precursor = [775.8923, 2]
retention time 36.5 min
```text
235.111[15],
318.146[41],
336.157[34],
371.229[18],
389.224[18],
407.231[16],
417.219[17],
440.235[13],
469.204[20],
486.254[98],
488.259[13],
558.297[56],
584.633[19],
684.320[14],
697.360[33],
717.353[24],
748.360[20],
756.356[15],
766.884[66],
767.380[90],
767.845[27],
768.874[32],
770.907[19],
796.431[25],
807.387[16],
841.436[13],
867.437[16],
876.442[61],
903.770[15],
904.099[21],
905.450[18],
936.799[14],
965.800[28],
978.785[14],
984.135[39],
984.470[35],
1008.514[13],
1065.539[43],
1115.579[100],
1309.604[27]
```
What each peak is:
| m/z | ion |
|---|---|
| 697.360 | y5 |
| 796.431 | y6 |
| 1008.514 | y8 |
| 1065.539 | y9 |
| 1309.604 | y11 |
| 371.229 | b3 |
| 486.254 | b4 |
| 984.470 | b9-NH3 |
| 766.884 | prec-H2O^2 |
| 767.380 | prec-NH3^2 |
Peptide call: KIEDGPDVFFIDR, probability 0.99
PTMs: none
Formula: C71H107N17O22
Theoretical neutral mass: 1549.7777 Da
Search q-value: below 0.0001

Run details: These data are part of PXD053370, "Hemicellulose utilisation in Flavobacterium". Organism(s): Flavobacterium sp. F52. The sample: strain: DSM2064 (UW101); material: whole cells; medium: minimal A medium with glucose. Digest: trypsin. The mass spectrometer used for acquisition was Orbitrap Fusion.